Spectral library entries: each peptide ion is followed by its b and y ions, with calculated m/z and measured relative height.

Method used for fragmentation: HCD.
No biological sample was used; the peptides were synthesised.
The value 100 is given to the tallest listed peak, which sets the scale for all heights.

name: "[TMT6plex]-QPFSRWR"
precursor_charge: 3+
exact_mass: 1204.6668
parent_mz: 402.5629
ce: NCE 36
ms2:
- {mz: 120.08, intensity: 7.0, annotation: "Imm-F"}
- {mz: 175.12, intensity: 30.0, annotation: "y1"}
- {mz: 259.15, intensity: 1.0, annotation: "y3++"}
- {mz: 302.67, intensity: 3.0, annotation: "y4++"}
- {mz: 358.23, intensity: 100.0, annotation: "b1"}
- {mz: 361.20, intensity: 15.0, annotation: "y2"}
- {mz: 376.20, intensity: 1.0, annotation: "y5++"}
- {mz: 423.25, intensity: 7.0, annotation: "b5++"}
- {mz: 424.73, intensity: 38.0, annotation: "y6++"}
- {mz: 455.28, intensity: 2.0, annotation: "b2"}
- {mz: 602.35, intensity: 6.0, annotation: "b3"}
- {mz: 604.33, intensity: 2.0, annotation: "y4"}
- {mz: 689.38, intensity: 3.0, annotation: "b4"}
- {mz: 751.40, intensity: 2.0, annotation: "y5"}
- {mz: 848.45, intensity: 12.0, annotation: "y6"}

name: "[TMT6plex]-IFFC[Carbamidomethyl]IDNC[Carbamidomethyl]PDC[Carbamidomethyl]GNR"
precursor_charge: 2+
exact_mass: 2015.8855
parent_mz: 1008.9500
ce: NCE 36
ms2:
- {mz: 175.12, intensity: 18.0, annotation: "y1"}
- {mz: 343.25, intensity: 68.0, annotation: "b1"}
- {mz: 346.18, intensity: 5.0, annotation: "y3"}
- {mz: 490.32, intensity: 46.0, annotation: "b2"}
- {mz: 506.21, intensity: 100.0, annotation: "y4"}
- {mz: 637.39, intensity: 24.0, annotation: "b3"}
- {mz: 718.29, intensity: 24.0, annotation: "y6"}
- {mz: 797.42, intensity: 31.0, annotation: "b4"}
- {mz: 878.32, intensity: 9.0, annotation: "y7"}
- {mz: 910.51, intensity: 11.0, annotation: "b5"}
- {mz: 992.37, intensity: 89.0, annotation: "y8"}
- {mz: 1025.53, intensity: 46.0, annotation: "b6"}
- {mz: 1107.39, intensity: 23.0, annotation: "y9"}
- {mz: 1139.58, intensity: 16.0, annotation: "b7"}
- {mz: 1220.48, intensity: 14.0, annotation: "y10"}
- {mz: 1299.61, intensity: 12.0, annotation: "b8"}
- {mz: 1380.51, intensity: 18.0, annotation: "y11"}
- {mz: 1511.69, intensity: 11.0, annotation: "b10"}
- {mz: 1527.58, intensity: 23.0, annotation: "y12"}
- {mz: 1842.78, intensity: 4.0, annotation: "b13"}

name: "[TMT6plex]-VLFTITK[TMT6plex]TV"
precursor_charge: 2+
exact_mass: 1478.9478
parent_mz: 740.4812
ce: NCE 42
ms2:
- {mz: 329.24, intensity: 100.0, annotation: "b1"}
- {mz: 442.32, intensity: 52.0, annotation: "b2"}
- {mz: 576.39, intensity: 13.0, annotation: "y3"}
- {mz: 589.39, intensity: 25.0, annotation: "b3"}
- {mz: 631.42, intensity: 4.0, annotation: "b7++"}
- {mz: 677.44, intensity: 21.0, annotation: "y4"}
- {mz: 681.94, intensity: 1.0, annotation: "b8++"}
- {mz: 690.44, intensity: 26.0, annotation: "b4"}
- {mz: 790.52, intensity: 7.0, annotation: "y5"}
- {mz: 803.52, intensity: 8.0, annotation: "b5"}
- {mz: 891.57, intensity: 8.0, annotation: "y6"}
- {mz: 904.57, intensity: 5.0, annotation: "b6"}
- {mz: 1038.64, intensity: 6.0, annotation: "y7"}
- {mz: 1151.72, intensity: 7.0, annotation: "y8"}

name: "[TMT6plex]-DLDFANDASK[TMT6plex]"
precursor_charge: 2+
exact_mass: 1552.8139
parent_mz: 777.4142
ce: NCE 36
ms2:
- {mz: 345.20, intensity: 47.0, annotation: "b1"}
- {mz: 376.28, intensity: 25.0, annotation: "y1"}
- {mz: 458.28, intensity: 18.0, annotation: "b2"}
- {mz: 463.31, intensity: 20.0, annotation: "y2"}
- {mz: 534.34, intensity: 68.0, annotation: "y3"}
- {mz: 573.31, intensity: 100.0, annotation: "b3"}
- {mz: 649.37, intensity: 13.0, annotation: "y4"}
- {mz: 720.38, intensity: 23.0, annotation: "b4"}
- {mz: 763.41, intensity: 24.0, annotation: "y5"}
- {mz: 791.41, intensity: 19.0, annotation: "b5"}
- {mz: 834.45, intensity: 22.0, annotation: "y6"}
- {mz: 905.46, intensity: 11.0, annotation: "b6"}
- {mz: 981.52, intensity: 41.0, annotation: "y7"}
- {mz: 1020.48, intensity: 46.0, annotation: "b7"}
- {mz: 1091.52, intensity: 9.0, annotation: "b8"}
- {mz: 1096.55, intensity: 14.0, annotation: "y8"}
- {mz: 1178.55, intensity: 6.0, annotation: "b9"}
- {mz: 1209.63, intensity: 12.0, annotation: "y9"}

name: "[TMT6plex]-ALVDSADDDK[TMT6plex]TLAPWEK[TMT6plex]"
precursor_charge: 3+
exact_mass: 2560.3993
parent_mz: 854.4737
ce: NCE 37
ms2:
- {mz: 301.21, intensity: 59.0, annotation: "b1"}
- {mz: 376.28, intensity: 52.0, annotation: "y1"}
- {mz: 394.73, intensity: 3.0, annotation: "y4++"}
- {mz: 414.29, intensity: 55.0, annotation: "b2"}
- {mz: 505.32, intensity: 26.0, annotation: "y2"}
- {mz: 513.36, intensity: 26.0, annotation: "b3"}
- {mz: 628.39, intensity: 59.0, annotation: "b4"}
- {mz: 691.40, intensity: 11.0, annotation: "y3"}
- {mz: 715.42, intensity: 13.0, annotation: "b5"}
- {mz: 715.94, intensity: 49.0, annotation: "y8++"}
- {mz: 744.90, intensity: 13.0, annotation: "b10++"}
- {mz: 773.46, intensity: 24.0, annotation: "y9++"}
- {mz: 788.45, intensity: 100.0, annotation: "y4"}
- {mz: 795.42, intensity: 20.0, annotation: "b11++"}
- {mz: 830.97, intensity: 14.0, annotation: "y10++"}
- {mz: 851.97, intensity: 22.0, annotation: "b12++"}
- {mz: 859.49, intensity: 27.0, annotation: "y5"}
- {mz: 887.49, intensity: 26.0, annotation: "b13++"}
- {mz: 888.48, intensity: 5.0, annotation: "y11++"}
- {mz: 901.48, intensity: 14.0, annotation: "b7"}
- {mz: 924.00, intensity: 2.0, annotation: "y12++"}
- {mz: 936.01, intensity: 1.0, annotation: "b14++"}
- {mz: 967.52, intensity: 13.0, annotation: "y13++"}
- {mz: 972.57, intensity: 9.0, annotation: "y6"}
- {mz: 1016.51, intensity: 15.0, annotation: "b8"}
- {mz: 1025.03, intensity: 6.0, annotation: "y14++"}
- {mz: 1029.05, intensity: 2.0, annotation: "b15++"}
- {mz: 1073.62, intensity: 6.0, annotation: "y7"}
- {mz: 1074.56, intensity: 7.0, annotation: "y15++"}
- {mz: 1093.57, intensity: 3.0, annotation: "b16++"}
- {mz: 1131.11, intensity: 4.0, annotation: "y16++"}
- {mz: 1131.54, intensity: 20.0, annotation: "b9"}
- {mz: 1589.84, intensity: 1.0, annotation: "b11"}
- {mz: 1773.96, intensity: 2.0, annotation: "b13"}

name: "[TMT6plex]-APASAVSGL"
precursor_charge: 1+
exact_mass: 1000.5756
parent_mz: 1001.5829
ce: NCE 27
ms2:
- {mz: 276.16, intensity: 2.0, annotation: "y3"}
- {mz: 301.21, intensity: 72.0, annotation: "b1"}
- {mz: 375.22, intensity: 2.0, annotation: "y4"}
- {mz: 446.26, intensity: 2.0, annotation: "y5"}
- {mz: 469.30, intensity: 23.0, annotation: "b3"}
- {mz: 533.29, intensity: 2.0, annotation: "y6"}
- {mz: 556.33, intensity: 29.0, annotation: "b4"}
- {mz: 627.37, intensity: 64.0, annotation: "b5"}
- {mz: 701.38, intensity: 79.0, annotation: "y8"}
- {mz: 726.43, intensity: 100.0, annotation: "b6"}
- {mz: 813.47, intensity: 45.0, annotation: "b7"}
- {mz: 870.49, intensity: 19.0, annotation: "b8"}

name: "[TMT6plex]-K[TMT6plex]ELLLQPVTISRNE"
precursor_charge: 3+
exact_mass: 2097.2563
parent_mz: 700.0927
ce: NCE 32
ms2:
- {mz: 262.10, intensity: 2.0, annotation: "y2"}
- {mz: 294.22, intensity: 2.0, annotation: "b1++"}
- {mz: 358.74, intensity: 16.0, annotation: "b2++"}
- {mz: 415.28, intensity: 30.0, annotation: "b3++"}
- {mz: 418.20, intensity: 2.0, annotation: "y3"}
- {mz: 458.25, intensity: 7.0, annotation: "y8++"}
- {mz: 471.82, intensity: 52.0, annotation: "b4++"}
- {mz: 505.24, intensity: 6.0, annotation: "y4"}
- {mz: 528.37, intensity: 54.0, annotation: "b5++"}
- {mz: 587.43, intensity: 3.0, annotation: "b1"}
- {mz: 592.39, intensity: 100.0, annotation: "b6++"}
- {mz: 618.32, intensity: 5.0, annotation: "y5"}
- {mz: 640.92, intensity: 3.0, annotation: "b7++"}
- {mz: 690.45, intensity: 6.0, annotation: "b8++"}
- {mz: 716.47, intensity: 2.0, annotation: "b2"}
- {mz: 719.37, intensity: 20.0, annotation: "y6"}
- {mz: 740.98, intensity: 3.0, annotation: "b9++"}
- {mz: 818.44, intensity: 6.0, annotation: "y7"}
- {mz: 829.55, intensity: 4.0, annotation: "b3"}
- {mz: 915.49, intensity: 62.0, annotation: "y8"}
- {mz: 942.64, intensity: 7.0, annotation: "b4"}
- {mz: 1043.55, intensity: 9.0, annotation: "y9"}
- {mz: 1055.72, intensity: 6.0, annotation: "b5"}
- {mz: 1156.63, intensity: 5.0, annotation: "y10"}
- {mz: 1183.78, intensity: 5.0, annotation: "b6"}
- {mz: 1269.72, intensity: 2.0, annotation: "y11"}

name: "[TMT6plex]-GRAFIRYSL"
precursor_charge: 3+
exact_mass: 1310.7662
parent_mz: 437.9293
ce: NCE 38
ms2:
- {mz: 132.10, intensity: 64.5, annotation: "y1"}
- {mz: 219.13, intensity: 46.7, annotation: "y2"}
- {mz: 222.15, intensity: 100.0, annotation: "b2++"}
- {mz: 257.67, intensity: 13.3, annotation: "b3++"}
- {mz: 287.19, intensity: 17.8, annotation: "b1"}
- {mz: 331.20, intensity: 48.9, annotation: "b4++"}
- {mz: 382.20, intensity: 2.2, annotation: "y3"}
- {mz: 387.74, intensity: 53.3, annotation: "b5++"}
- {mz: 443.29, intensity: 97.8, annotation: "b2"}
- {mz: 465.80, intensity: 6.7, annotation: "b6++"}
- {mz: 538.30, intensity: 51.1, annotation: "y4"}
- {mz: 547.33, intensity: 4.4, annotation: "b7++"}
- {mz: 651.38, intensity: 31.1, annotation: "y5"}
- {mz: 661.40, intensity: 2.2, annotation: "b4"}
- {mz: 774.48, intensity: 6.7, annotation: "b5"}
- {mz: 798.45, intensity: 15.6, annotation: "y6"}
- {mz: 869.49, intensity: 15.6, annotation: "y7"}

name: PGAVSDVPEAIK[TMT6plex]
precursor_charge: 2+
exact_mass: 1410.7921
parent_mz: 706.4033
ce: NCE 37
ms2:
- {mz: 155.08, intensity: 9.0, annotation: "b2"}
- {mz: 226.12, intensity: 33.0, annotation: "b3"}
- {mz: 325.19, intensity: 15.0, annotation: "b4"}
- {mz: 376.28, intensity: 44.0, annotation: "y1"}
- {mz: 412.22, intensity: 6.0, annotation: "b5"}
- {mz: 489.36, intensity: 11.0, annotation: "y2"}
- {mz: 527.25, intensity: 28.0, annotation: "b6"}
- {mz: 560.40, intensity: 15.0, annotation: "y3"}
- {mz: 593.85, intensity: 3.0, annotation: "y9++"}
- {mz: 626.31, intensity: 4.0, annotation: "b7"}
- {mz: 689.44, intensity: 6.0, annotation: "y4"}
- {mz: 786.49, intensity: 100.0, annotation: "y5"}
- {mz: 885.56, intensity: 9.0, annotation: "y6"}
- {mz: 1000.59, intensity: 6.0, annotation: "y7"}
- {mz: 1087.62, intensity: 13.0, annotation: "y8"}
- {mz: 1186.69, intensity: 2.0, annotation: "y9"}

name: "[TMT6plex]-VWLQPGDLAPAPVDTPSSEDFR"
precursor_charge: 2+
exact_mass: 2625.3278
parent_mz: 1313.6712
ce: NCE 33
ms2:
- {mz: 175.12, intensity: 10.0, annotation: "y1"}
- {mz: 322.19, intensity: 81.0, annotation: "y2"}
- {mz: 329.24, intensity: 64.0, annotation: "b1"}
- {mz: 437.21, intensity: 6.0, annotation: "y3"}
- {mz: 515.32, intensity: 51.0, annotation: "b2"}
- {mz: 566.26, intensity: 3.0, annotation: "y4"}
- {mz: 628.40, intensity: 57.0, annotation: "b3"}
- {mz: 653.29, intensity: 2.0, annotation: "y5"}
- {mz: 740.32, intensity: 2.0, annotation: "y6"}
- {mz: 756.46, intensity: 100.0, annotation: "b4"}
- {mz: 837.37, intensity: 12.0, annotation: "y7"}
- {mz: 853.51, intensity: 1.0, annotation: "b5"}
- {mz: 910.53, intensity: 2.0, annotation: "b6"}
- {mz: 938.42, intensity: 48.0, annotation: "y8"}
- {mz: 1025.56, intensity: 23.0, annotation: "b7"}
- {mz: 1053.45, intensity: 3.0, annotation: "y9"}
- {mz: 1138.65, intensity: 8.0, annotation: "b8"}
- {mz: 1209.68, intensity: 14.0, annotation: "b9"}
- {mz: 1249.57, intensity: 7.0, annotation: "y11"}
- {mz: 1320.61, intensity: 1.0, annotation: "y12"}
- {mz: 1377.77, intensity: 3.0, annotation: "b11"}
- {mz: 1417.66, intensity: 11.0, annotation: "y13"}
- {mz: 1488.70, intensity: 3.0, annotation: "y14"}
- {mz: 1601.78, intensity: 4.0, annotation: "y15"}
- {mz: 1688.92, intensity: 2.0, annotation: "b14"}
- {mz: 1870.88, intensity: 3.0, annotation: "y18"}